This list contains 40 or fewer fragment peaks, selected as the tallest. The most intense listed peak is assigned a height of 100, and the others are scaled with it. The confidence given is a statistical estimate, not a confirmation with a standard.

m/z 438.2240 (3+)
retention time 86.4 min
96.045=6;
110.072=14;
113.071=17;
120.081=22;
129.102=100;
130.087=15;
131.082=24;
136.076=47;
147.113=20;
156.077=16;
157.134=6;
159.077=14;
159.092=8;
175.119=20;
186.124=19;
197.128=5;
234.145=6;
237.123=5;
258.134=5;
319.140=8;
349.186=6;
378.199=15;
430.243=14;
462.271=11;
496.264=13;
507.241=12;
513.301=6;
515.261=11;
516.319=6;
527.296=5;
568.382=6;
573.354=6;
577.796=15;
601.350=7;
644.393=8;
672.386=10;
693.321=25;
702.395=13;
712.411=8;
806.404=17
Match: GTYGKIWEGSSK
Probability correct: 0.99
Modifications: none; Backbone bonds with an ion: 7 of 11; Protein match: Protein kinase C delta type (PRKCD, Q05655); Position in protein: 332-343; Order not shown by the fragments: G1-T2, G4-I6, G9-S10
Fragment matches:
ion	m/z
y1-H2O	129.10
y1-NH3	130.09
a2	131.08
imm(Y)	136.08
y1	147.11
b2	159.08
imm(W)	159.09
y2	234.15
internal YGK	349.19
y4	378.20
internal YGKI	462.27
y9^2	496.26
y5	507.24
y10^2	577.80
y6	693.32

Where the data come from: Biological source: Homo sapiens. Sample conditions: material: glioblastoma cell line cells. Fragmented by HCD.